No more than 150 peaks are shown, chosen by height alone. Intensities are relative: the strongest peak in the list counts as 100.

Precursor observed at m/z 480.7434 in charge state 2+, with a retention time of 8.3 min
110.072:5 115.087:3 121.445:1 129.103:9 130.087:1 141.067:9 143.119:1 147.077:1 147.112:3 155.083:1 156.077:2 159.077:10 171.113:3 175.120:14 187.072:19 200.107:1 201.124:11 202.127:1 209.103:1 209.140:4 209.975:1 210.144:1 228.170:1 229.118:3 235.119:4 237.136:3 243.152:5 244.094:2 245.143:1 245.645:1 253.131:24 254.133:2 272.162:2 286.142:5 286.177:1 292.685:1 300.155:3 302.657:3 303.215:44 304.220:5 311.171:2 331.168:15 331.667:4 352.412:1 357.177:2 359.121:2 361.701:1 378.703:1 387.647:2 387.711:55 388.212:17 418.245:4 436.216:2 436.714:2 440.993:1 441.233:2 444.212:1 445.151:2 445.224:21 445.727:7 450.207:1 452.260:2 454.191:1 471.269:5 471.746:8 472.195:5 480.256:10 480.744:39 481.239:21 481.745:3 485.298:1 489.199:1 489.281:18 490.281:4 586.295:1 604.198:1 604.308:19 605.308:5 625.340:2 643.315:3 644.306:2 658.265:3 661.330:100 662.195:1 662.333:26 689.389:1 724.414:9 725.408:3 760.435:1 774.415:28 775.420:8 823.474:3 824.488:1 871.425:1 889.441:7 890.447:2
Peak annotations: 175.120 y1 +R; 303.215 y2 +K; 418.245 y3 +D; 489.281 y4 +A; 245.143 y4++; 604.308 y5 +D; 302.657 y5++; 661.330 y6 +G; 331.168 y6++; 774.415 y7 +L; 387.711 y7++; 889.441 y8 +D; 445.224 y8++; 187.072 b2 +AD; 300.155 b3 +L; 357.177 b4 +G; 658.265 b7 +DAD; 471.269 y4-H2O; 586.295 y5-H2O; 643.315 y6-H2O; 644.306 y6-NH3; 378.703 y7-H2O++; 871.425 y8-H2O; 436.216 y8-H2O++; 454.191 b5-H2O; 159.077 a2; 272.162 a3; 480.744 precursor++; 143.119 internal LG-CO; 171.113 internal LG; 201.124 internal DL-CO; 229.118 internal DL; 244.094 internal GDA; 286.142 internal DLG; 359.121 internal GDAD; 202.127 internal DL-CO iso1; 304.220 y2 iso1; 331.667 y6++ iso1; 388.212 y7++ iso1; 436.714 y8-H2O++ iso1; 445.727 y8++ iso1; 490.281 y4 iso1; 605.308 y5 iso1; 662.333 y6 iso1; 775.420 y7 iso1; 890.447 y8 iso1
Top candidate: ADLGDADKR
ID confidence: 99%
Also possible: none close
Mods: none
Chemical formula: C38H65N13O16
Error: +5.2 ppm
Order taken from the database: none

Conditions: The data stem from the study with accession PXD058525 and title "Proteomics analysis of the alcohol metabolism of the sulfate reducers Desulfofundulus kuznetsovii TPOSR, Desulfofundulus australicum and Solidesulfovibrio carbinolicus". Recorded for this sample: material: cells; genotype: wild type; treatment: electron donor: methanol; dose: 20 mM; medium: sulfate basal medium with cobalt and vitamin B12; time: mid-exponential phase. Proteolysis was carried out with trypsin. Mass spectrometer: Orbitrap Exploris 480. Fragmentation method: HCD.